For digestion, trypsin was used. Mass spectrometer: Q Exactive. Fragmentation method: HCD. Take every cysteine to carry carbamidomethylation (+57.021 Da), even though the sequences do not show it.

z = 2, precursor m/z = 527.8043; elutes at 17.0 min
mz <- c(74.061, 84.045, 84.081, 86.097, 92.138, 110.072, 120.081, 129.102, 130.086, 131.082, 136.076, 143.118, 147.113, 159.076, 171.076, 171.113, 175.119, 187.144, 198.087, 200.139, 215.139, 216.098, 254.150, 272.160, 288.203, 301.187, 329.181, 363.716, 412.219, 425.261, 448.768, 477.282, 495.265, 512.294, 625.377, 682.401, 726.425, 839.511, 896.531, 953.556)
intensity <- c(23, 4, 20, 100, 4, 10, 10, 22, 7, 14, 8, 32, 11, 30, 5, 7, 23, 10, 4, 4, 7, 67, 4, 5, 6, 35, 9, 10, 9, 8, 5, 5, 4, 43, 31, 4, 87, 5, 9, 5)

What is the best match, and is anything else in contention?
1. TGGITISHLR: 99%

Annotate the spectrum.
74.061  a1
86.097  imm L/I
110.072  imm H
131.082  a2
143.118  internal GI-CO
159.076  b2
171.113  internal GI
175.119  y1
187.144  internal IT-CO
198.087  b3-H2O
215.139  internal IT
216.098  b3
254.150  internal GIT-H2O
272.160  internal GIT
288.203  y2
301.187  a4
329.181  b4
363.716  y6 2+
412.219  b5-H2O
425.261  y3
448.768  y8 2+
477.282  y9 2+
495.265  y4-NH3
512.294  y4
625.377  y5
726.425  y6
839.511  y7
896.531  y8
953.556  y9

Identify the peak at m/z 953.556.
Identity of m/z 953.556: y9 - the last 9 residues (GGITISHLR), charge 1+.